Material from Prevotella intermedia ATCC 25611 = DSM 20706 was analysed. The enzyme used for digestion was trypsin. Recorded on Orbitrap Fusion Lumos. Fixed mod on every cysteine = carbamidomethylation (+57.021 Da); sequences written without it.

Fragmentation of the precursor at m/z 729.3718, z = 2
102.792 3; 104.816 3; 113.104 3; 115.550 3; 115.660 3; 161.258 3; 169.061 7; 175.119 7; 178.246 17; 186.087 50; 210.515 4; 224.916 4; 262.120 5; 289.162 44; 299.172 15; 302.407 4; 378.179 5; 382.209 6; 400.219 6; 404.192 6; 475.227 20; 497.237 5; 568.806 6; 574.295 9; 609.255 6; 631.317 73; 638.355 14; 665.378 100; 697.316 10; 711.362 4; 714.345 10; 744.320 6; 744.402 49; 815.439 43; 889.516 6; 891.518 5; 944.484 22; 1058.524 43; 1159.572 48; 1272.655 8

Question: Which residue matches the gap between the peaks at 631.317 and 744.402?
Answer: The separation is 113.085, consistent with leucine or isoleucine (L/I) at residue mass 113.084.

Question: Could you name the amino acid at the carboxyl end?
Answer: R = arginine.

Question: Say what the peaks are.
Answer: 169.061 is b2-NH3; 175.119 is y1; 186.087 is b2; 289.162 is y2; 299.172 is b3; 382.209 is b4-H2O; 400.219 is b4; 404.192 is y3; 475.227 is y4; 497.237 is b5-NH3; 574.295 is y5; 631.317 is y6; 697.316 is b7-NH3; 714.345 is b7; 744.402 is y7; 815.439 is y8; 944.484 is y9; 1058.524 is y10; 1159.572 is y11; 1272.655 is y12

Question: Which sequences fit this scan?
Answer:
1) ANLTNEAIGVADNR - 99%

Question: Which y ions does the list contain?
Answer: y1, y2, y3, y4, y5, y6, y7, y8, y9, y10, y11 and y12.